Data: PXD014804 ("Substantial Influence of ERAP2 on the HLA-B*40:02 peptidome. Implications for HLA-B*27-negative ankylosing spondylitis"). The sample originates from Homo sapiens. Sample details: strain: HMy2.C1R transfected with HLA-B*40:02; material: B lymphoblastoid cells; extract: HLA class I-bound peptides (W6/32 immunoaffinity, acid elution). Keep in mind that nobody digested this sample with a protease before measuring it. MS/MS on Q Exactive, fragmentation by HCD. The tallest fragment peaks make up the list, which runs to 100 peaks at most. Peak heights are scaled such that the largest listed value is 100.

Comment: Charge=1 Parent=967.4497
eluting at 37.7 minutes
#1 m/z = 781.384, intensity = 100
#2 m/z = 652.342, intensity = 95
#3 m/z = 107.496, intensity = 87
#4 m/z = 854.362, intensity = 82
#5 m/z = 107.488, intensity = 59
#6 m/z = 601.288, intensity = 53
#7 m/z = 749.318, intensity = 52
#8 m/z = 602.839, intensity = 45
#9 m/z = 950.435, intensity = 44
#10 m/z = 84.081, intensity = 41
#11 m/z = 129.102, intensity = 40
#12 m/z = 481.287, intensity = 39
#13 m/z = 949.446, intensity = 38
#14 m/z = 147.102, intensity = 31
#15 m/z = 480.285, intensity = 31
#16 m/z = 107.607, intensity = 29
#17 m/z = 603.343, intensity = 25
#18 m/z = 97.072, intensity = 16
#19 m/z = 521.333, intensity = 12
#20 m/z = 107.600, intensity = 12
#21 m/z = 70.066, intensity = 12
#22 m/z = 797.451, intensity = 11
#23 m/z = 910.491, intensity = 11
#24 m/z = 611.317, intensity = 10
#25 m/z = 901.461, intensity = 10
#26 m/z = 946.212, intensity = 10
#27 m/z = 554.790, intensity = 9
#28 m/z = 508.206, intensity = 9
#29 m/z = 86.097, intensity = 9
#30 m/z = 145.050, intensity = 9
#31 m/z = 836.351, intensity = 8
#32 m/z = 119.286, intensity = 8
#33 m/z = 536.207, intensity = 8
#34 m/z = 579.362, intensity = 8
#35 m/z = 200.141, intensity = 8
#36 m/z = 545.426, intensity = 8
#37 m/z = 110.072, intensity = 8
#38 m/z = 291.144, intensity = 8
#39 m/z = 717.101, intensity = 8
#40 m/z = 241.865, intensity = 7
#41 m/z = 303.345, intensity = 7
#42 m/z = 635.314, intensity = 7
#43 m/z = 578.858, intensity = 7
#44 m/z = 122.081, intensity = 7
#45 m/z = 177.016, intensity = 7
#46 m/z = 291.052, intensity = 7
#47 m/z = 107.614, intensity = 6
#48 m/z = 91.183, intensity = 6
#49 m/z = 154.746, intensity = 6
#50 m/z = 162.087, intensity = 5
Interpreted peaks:
mz,ion
86.10,immonium L/I
508.21,a5+
536.21,b5+
635.31,y6-NH3+
652.34,y6+
749.32,b7+
781.38,y7+
836.35,b8+
949.45,parent-H2O+
950.44,parent-NH3+
Putative peptide: GEEGYGRSL
Probability: 98%
Modified residues: none | Chemical formula: C40H62N12O16 | Monoisotopic mass: 966.4407 Da | Intensity explained: 32% | Bonds covered: 5 of 8 | Taxon: Homo sapiens | Observed mass: 966.442 Da | Residues the ladder does not order: G1-E2, G4-Y5, G6-R7